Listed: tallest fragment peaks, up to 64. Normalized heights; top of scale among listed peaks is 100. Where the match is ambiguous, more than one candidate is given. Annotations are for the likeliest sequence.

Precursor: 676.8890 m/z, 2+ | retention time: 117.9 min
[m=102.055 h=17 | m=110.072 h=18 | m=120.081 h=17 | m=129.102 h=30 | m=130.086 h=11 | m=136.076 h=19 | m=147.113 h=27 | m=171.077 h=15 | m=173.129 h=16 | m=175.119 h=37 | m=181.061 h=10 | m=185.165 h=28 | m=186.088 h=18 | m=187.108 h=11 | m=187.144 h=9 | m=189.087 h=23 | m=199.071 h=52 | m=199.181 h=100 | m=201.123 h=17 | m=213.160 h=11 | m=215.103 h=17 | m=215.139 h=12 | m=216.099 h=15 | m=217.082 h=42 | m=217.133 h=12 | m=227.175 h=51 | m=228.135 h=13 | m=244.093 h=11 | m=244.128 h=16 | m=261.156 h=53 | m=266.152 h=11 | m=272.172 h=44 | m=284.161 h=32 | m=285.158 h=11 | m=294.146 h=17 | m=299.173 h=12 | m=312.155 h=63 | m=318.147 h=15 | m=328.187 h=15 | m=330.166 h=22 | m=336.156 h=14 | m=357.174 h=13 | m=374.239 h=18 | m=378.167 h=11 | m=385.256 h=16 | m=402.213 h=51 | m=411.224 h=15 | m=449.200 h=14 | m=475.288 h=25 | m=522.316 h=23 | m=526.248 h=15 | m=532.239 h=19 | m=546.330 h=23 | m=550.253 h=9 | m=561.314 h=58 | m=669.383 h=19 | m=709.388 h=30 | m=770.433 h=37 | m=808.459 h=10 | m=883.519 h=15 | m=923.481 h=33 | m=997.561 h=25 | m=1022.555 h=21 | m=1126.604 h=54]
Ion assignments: 175.119 (y1) | 272.172 (y2) | 385.256 (y3) | 522.316 (y4) | 669.383 (y5) | 770.433 (y6) | 883.519 (y7) | 997.561 (y8) | 1126.604 (y9) | 227.175 (b2) | 199.181 (a2) | 357.174 (int. IEN) | 102.055 (imm(E)) | 110.072 (imm(H)) | 120.081 (imm(F))
Best hit: IIENLTFHLPR
Confidence: 0.99
Molecular formula: C63H101N17O16; Calculated mass: 1351.7612 Da; Mass error: +1.6 ppm; Neutral mass: 1351.763 Da
Probably co-isolated: ESIVDVYATINK/2 at m/z 676.36, with 147.113 (y1) | 217.082 (b2) | 261.156 (y2) | 330.166 (b3) | 374.239 (y3) | 475.288 (y4) | 709.388 (y6) | 808.459 (y7) | 923.481 (y8) | 1022.555 (y9)

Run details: The study's record names Caenorhabditis elegans and Homo sapiens. Digestion was done with trypsin. MS/MS on Q Exactive HF, fragmentation by HCD.